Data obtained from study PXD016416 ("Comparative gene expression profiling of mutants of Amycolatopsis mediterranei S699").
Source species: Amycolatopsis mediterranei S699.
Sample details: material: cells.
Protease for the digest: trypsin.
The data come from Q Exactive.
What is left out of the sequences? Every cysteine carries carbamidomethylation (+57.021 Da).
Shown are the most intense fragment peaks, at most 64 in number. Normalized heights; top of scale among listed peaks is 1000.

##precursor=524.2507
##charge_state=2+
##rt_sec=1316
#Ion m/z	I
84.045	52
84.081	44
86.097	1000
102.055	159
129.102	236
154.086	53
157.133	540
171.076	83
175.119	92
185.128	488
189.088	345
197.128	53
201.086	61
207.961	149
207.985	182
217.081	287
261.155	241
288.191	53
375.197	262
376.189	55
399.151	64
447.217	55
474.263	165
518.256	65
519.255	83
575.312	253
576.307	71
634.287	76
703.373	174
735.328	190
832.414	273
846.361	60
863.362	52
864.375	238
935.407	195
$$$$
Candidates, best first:
#1 LAETDAADNK, 99%
Mods: none
Molecular formula: C42H70N12O19
Calculated mass: 1046.4880 Da
Mass error: -1.1 ppm
Bond coverage: 5 of 9
Species: Amycolatopsis mediterranei
Precursor neutral mass: 1046.487 Da
Marked peaks: immonium E-H2O at 84.045, immonium K-NH3 at 84.081, immonium L/I at 86.097, immonium E at 102.055, y1-H2O at 129.102, a2 at 157.133, b2 at 185.128, y2 at 261.155, y3 at 376.189, y4 at 447.217, y5 at 518.256, y8-NH3 at 846.361, y8 at 863.362